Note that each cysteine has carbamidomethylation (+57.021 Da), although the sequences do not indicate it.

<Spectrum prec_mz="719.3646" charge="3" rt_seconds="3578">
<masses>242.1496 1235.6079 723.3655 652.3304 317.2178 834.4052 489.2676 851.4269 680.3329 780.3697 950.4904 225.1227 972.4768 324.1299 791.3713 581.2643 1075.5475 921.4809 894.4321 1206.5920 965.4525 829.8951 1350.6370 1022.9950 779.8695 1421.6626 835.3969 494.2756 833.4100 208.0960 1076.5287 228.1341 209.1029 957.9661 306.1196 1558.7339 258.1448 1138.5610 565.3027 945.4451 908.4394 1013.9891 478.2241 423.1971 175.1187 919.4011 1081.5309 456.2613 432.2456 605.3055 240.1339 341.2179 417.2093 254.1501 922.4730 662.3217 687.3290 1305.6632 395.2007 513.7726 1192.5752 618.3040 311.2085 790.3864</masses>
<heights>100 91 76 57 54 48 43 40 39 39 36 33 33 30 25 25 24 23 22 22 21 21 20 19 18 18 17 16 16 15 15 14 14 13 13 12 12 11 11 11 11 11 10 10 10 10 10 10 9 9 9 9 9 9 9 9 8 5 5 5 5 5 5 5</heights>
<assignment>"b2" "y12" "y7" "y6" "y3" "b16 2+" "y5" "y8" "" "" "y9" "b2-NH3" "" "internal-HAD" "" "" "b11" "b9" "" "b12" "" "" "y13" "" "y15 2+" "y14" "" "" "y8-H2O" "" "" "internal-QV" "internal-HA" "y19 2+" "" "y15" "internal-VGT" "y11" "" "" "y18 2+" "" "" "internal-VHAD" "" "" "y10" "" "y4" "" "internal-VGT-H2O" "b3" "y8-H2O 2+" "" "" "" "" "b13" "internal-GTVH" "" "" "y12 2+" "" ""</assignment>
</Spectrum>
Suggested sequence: IQVGTVHADPGMVQAYGDGLK (prob. 99%)
PTMs: none; Calculated mass: 2155.0732 Da; Mass error: -0.6 ppm; Bond coverage: 15 of 20; Protein match: Uncharacterized protein (DPMN_118122, A0A9D4JN80); Residues: 3614-3634; Residues the ladder does not order: I1-Q2, G4-V6, G19-K21

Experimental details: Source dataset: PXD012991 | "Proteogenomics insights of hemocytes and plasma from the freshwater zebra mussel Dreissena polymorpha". Sample from Dreissena polymorpha. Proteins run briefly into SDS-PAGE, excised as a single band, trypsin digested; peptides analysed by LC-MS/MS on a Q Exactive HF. The protease used was trypsin.